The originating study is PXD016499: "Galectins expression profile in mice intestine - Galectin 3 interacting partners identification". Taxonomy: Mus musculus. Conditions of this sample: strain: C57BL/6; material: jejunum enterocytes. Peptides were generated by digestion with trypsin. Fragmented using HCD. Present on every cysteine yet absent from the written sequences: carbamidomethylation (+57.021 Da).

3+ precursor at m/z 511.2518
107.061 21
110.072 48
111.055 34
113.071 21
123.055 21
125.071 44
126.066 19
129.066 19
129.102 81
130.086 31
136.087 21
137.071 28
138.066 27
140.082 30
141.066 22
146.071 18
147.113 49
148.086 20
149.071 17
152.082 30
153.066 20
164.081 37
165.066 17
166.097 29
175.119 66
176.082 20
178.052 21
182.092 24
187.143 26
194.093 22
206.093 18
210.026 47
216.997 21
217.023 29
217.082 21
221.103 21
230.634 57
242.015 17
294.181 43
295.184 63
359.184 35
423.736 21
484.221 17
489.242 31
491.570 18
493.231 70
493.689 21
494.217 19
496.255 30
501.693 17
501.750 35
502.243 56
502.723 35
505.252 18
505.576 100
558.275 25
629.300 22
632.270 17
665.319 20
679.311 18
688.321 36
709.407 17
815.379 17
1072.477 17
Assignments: 175.119 y1 +R, 230.634 y3^2+ +RE, 359.184 y6^2+ +AAD, 688.321 y11^2+, 558.275 b4, 815.379 b6 +QE, 1072.477 b9 +AAD, 679.311 b11^2+ +RE, 629.300 y5-NH3, 505.252 precursor-H2O^3+, 505.576 precursor-NH3^3+
Interpretation: RLCQQEAADRER
Conf.: highly likely, 90%
Formula: C59H102N24O22S
Monoisotopic mass: 1530.7321 Da
Error: +0.9 ppm
Intensity explained: 21%
Bonds covered: 5 of 11
Protein's organism: Mus musculus
Measured neutral mass: 1530.734 Da
Stretches of unproven order: L2-Q4, Q5-E6, A7-D9, R10-E11